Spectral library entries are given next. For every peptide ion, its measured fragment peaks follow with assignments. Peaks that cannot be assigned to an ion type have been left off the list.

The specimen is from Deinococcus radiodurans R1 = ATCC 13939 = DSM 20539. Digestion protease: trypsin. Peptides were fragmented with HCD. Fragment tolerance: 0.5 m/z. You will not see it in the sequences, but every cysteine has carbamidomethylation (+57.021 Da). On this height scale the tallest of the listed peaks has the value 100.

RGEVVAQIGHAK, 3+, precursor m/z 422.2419
129.2	13	a1 or y1-H2O
218.2	11	y2
343.2	44	b3
355.3	12	y3
412.4	41	y4
414.3	34	a4
442.3	100	b4
443.3	16	b4 iso1
513.4	38	a5
525.5	38	y5
541.4	66	b5
542.3	12	b5 iso1
612.5	32	b6
636.5	26	y6-NH3
653.5	14	y6
707.5	10	y7-NH3
724.6	31	y7
740.5	19	b7
Confidence: 99%